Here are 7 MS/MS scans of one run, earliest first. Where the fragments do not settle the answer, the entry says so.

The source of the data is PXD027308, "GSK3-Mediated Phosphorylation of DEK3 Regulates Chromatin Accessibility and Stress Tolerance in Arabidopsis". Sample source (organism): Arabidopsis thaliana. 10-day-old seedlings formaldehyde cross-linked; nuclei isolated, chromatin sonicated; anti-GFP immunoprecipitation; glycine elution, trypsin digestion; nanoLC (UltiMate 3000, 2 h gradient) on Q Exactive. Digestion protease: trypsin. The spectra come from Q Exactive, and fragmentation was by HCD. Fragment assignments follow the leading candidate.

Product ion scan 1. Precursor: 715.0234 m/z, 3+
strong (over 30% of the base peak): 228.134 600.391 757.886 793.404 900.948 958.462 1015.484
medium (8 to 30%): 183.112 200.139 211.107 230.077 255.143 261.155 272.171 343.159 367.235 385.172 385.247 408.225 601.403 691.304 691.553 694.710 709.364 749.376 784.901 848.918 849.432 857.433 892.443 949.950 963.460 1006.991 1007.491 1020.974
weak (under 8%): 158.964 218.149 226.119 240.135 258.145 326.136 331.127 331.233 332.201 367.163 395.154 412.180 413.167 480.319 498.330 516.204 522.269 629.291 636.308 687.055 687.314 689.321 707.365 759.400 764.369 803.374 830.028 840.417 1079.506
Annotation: nothing assigned
Likeliest peptide: no peptide assigned

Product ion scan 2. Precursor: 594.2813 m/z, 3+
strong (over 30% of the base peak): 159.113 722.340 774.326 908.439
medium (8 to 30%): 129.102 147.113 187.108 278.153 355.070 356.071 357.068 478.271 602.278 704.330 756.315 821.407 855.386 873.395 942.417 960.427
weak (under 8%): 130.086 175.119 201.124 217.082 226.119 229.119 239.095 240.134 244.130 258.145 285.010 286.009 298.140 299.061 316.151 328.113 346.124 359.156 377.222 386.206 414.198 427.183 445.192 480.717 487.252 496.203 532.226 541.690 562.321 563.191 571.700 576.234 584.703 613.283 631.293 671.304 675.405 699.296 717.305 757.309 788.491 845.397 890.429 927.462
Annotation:
ion	m/z
y1-H2O	129.10
y1-NH3	130.09
y1	147.11
internal-VS-CO	159.11
internal-VS	187.11
internal-TV	201.12
internal-TD	217.08
internal-VE	229.12
b2-H2O	240.13
b4++	244.13
b2	258.15
y2	278.15
internal-SVE-H2O	298.14
internal-SVE	316.15
internal-EDT-H2O	328.11
internal-EDT	346.12
b6++	359.16
y3	377.22
b3	386.21
internal-VEDT	445.19
y4	478.27
b9++	480.72
b4	487.25
b5	602.28
b6-H2O	699.30
y6-H2O	704.33
b6	717.31
y6	722.34
b7-H2O	756.32
b7	774.33
y7	821.41
a8	845.40
b8-H2O	855.39
b8	873.40
y8-H2O	890.43
y8	908.44
b9-H2O	942.42
b9	960.43
Likeliest peptide: KEQTDDGVSVEDTVMK, 99%

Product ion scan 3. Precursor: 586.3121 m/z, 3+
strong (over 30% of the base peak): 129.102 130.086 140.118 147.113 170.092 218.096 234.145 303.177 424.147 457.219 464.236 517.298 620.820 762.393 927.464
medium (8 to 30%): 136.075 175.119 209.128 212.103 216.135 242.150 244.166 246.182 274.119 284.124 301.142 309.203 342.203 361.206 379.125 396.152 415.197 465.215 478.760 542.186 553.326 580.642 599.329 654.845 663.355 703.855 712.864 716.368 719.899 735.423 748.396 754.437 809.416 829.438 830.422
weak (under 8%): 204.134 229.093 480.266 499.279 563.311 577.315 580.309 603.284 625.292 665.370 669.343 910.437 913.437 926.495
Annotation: nothing assigned
Likeliest peptide: unknown

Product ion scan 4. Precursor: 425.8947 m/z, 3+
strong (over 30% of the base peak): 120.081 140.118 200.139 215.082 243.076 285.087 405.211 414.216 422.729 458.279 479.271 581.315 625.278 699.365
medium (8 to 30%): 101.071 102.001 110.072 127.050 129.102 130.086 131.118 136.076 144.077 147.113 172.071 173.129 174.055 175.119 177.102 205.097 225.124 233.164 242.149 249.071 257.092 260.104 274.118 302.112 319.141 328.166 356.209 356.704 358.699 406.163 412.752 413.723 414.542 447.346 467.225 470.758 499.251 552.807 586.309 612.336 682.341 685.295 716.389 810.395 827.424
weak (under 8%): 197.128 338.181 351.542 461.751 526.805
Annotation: nothing assigned
Likeliest peptide: no confident match

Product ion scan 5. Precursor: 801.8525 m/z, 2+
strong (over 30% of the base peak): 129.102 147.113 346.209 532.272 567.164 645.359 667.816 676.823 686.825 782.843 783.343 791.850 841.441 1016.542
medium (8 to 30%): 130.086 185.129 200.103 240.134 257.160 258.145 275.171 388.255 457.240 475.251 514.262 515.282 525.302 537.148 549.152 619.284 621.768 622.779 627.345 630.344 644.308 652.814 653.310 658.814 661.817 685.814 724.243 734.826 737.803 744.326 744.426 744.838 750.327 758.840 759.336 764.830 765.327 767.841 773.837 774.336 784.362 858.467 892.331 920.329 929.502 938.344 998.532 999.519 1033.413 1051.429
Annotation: nothing assigned
Likeliest peptide: unknown

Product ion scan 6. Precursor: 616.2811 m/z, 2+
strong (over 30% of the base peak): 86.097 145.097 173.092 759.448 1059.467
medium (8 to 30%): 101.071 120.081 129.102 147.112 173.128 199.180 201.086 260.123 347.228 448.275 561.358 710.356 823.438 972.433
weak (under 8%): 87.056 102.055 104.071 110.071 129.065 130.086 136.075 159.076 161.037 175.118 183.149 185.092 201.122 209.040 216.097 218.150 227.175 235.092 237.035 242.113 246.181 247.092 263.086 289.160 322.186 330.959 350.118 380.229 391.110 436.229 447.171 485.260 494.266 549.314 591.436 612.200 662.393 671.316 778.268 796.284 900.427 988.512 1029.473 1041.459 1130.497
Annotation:
ion	m/z
Imm-L/I	86.10
y1-H2O	129.10
y1-NH3	130.09
a2	145.10
y1	147.11
internal-AS	159.08
b2	173.09
internal-TV-CO	173.13
internal-TV	201.12
internal-SC[+45.9877]-CO	209.04
internal-C[+45.9877]L-CO	235.09
internal-SC[+45.9877]	237.04
b3-H2O	242.11
y2	246.18
b3	260.12
internal-C[+45.9877]L	263.09
y3	347.23
internal-SC[+45.9877]L	350.12
b4-H2O	391.11
y4	448.28
y5	561.36
y6	710.36
y7	823.44
y8	972.43
y9-H2O	1041.46
y9	1059.47
y10	1130.50
Likeliest peptide: TASC[+45.9877]LC[+45.9877]LTTVK, 90%

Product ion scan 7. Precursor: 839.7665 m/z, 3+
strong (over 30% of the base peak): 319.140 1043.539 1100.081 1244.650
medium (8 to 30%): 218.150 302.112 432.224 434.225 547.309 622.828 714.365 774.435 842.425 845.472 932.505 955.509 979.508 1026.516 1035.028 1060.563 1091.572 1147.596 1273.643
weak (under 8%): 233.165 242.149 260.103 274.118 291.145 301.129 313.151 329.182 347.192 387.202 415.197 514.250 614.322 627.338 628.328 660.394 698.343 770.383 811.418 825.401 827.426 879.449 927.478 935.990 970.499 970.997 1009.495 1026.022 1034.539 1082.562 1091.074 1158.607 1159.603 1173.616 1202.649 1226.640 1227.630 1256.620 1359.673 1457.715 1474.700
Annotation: nothing assigned
Likeliest peptide: none found